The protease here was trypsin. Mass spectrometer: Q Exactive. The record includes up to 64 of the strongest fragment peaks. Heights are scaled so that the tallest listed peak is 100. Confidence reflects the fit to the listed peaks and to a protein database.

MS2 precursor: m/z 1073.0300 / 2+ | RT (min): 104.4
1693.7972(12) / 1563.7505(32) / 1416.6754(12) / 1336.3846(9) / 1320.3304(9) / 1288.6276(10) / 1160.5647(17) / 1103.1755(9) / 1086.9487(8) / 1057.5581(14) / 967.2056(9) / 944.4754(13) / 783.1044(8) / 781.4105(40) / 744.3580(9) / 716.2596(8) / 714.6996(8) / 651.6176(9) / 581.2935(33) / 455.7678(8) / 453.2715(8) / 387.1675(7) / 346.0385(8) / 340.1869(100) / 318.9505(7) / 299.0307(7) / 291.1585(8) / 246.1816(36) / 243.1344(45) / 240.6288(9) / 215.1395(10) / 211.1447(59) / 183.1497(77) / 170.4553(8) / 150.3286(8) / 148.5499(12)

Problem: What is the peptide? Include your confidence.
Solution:
1. LEPLEFQQCLYSLGYDVK 0.99

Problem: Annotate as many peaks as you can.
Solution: 246.1816: y2, 581.2935: y5, 781.4105: y7, 944.4754: y8, 1057.5581: y9, 1160.5647: y10, 1288.6276: y11, 1416.6754: y12, 1563.7505: y13, 243.1344: b2, 340.1869: b3, 453.2715: b4, 215.1395: a2, 183.1497: internal PL-CO, 211.1447: internal PL

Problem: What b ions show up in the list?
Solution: b2, b3 and b4.